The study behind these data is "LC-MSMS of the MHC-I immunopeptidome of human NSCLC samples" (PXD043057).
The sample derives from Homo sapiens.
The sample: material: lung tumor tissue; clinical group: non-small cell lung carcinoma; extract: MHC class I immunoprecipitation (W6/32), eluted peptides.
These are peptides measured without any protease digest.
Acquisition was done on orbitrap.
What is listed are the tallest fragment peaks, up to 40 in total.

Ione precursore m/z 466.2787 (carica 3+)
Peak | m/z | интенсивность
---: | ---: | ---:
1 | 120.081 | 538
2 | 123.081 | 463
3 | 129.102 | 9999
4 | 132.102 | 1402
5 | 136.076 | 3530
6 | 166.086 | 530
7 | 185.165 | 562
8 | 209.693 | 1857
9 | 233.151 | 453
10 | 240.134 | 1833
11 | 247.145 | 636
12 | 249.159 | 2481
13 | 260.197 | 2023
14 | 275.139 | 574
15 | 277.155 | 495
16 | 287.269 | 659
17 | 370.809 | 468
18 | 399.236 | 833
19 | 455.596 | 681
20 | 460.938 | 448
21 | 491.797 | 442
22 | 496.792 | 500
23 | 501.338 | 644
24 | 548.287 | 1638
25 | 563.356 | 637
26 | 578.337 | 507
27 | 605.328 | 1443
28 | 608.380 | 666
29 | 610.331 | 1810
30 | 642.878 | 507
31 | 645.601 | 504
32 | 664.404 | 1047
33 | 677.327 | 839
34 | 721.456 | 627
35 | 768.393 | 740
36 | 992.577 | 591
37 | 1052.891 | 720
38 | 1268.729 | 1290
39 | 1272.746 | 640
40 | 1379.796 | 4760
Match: KYLAEKYLQKL
P(correct): 0.99
Mods: none; Precursor error: +1.2 ppm; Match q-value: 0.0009; Protein: Ras-related protein Rab-23 (RAB23, Q9ULC3); Protein positions: 163-173; Observed mass: 1395.814 Da; Residues the ladder does not order: Y2-L3, A4-E5, L8-Q9
Explained peaks: y1 at 132.102, y2 at 260.197, y4 at 501.338, y5 at 664.404, y8 at 992.577, y8^2 at 496.792, y10 at 1268.729, b5 at 605.328, b2-NH3 at 275.139, imm(Y) at 136.076